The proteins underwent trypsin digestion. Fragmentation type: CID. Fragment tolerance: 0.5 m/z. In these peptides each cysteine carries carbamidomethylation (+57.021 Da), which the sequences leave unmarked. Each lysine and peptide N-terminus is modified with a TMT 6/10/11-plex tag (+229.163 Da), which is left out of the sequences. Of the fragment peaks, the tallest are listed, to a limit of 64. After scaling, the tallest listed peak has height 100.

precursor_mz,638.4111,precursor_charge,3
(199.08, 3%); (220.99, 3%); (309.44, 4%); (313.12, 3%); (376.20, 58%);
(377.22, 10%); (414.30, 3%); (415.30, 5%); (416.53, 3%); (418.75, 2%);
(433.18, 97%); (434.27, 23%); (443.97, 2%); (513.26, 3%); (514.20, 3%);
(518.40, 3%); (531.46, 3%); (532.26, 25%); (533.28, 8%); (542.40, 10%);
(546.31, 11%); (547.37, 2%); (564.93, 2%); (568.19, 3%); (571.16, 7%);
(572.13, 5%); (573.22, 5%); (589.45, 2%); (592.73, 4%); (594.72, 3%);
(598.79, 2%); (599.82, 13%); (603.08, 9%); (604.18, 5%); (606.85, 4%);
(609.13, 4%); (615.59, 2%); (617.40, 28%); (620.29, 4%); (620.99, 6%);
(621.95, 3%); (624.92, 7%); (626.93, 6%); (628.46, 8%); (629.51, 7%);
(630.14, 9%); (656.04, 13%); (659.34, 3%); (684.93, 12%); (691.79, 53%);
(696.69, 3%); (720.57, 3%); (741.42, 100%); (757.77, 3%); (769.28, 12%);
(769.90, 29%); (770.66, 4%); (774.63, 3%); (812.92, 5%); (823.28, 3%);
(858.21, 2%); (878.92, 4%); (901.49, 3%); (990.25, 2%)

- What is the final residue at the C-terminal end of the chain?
  Residue: lysine (K).

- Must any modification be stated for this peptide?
  No, none to report.

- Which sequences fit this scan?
  VSGVILSVVGGLAVGK
Confidence: 0.99
Other candidates: none

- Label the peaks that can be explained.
  376.20 is y1 | 377.22 is y1+i | 433.18 is y2 | 434.27 is y2+i | 532.26 is y3 | 533.28 is y3+i | 542.40 is b9^2 | 599.82 is b11^2 | 603.08 is y4 | 656.04 is b12^2 | 691.79 is b13^2 | 741.42 is b14^2 | 769.90 is b15^2

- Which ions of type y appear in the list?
  y1, y2, y3 and y4.